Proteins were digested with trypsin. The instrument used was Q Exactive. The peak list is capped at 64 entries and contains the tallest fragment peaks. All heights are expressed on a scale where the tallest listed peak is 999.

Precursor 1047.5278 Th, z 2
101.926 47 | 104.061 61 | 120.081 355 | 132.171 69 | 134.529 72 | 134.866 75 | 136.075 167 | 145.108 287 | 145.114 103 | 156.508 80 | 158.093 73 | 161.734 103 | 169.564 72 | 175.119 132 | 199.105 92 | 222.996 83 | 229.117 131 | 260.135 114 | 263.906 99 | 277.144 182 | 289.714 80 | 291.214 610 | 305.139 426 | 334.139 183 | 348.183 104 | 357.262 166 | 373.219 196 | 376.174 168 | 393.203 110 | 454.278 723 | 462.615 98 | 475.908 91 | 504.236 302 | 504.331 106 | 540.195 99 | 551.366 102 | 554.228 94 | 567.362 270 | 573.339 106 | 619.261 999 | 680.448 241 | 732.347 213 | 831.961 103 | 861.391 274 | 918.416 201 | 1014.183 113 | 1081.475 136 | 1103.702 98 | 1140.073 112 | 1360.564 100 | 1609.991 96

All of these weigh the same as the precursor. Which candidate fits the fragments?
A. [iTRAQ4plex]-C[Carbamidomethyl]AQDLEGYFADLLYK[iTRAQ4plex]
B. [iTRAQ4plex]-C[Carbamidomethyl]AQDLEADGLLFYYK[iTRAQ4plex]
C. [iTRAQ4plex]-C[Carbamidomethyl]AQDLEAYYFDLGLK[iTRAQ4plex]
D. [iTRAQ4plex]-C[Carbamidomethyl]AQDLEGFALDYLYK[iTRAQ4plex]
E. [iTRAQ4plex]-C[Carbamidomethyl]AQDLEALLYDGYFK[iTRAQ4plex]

Choice A, [iTRAQ4plex]-C[Carbamidomethyl]AQDLEGYFADLLYK[iTRAQ4plex].

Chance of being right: 0.99
Fragment annotation: imm F 120.081, imm Y 136.075, tag ion 145.108, int DL 229.117, a1 277.144, y1 291.214, b1 305.139, int FAD 334.139, a2 348.183, b2 376.174, y2 454.278, b3 504.236, y3 567.362, b4 619.261, y4 680.448, b5 732.347, b6 861.391, b7 918.416, b8 1081.475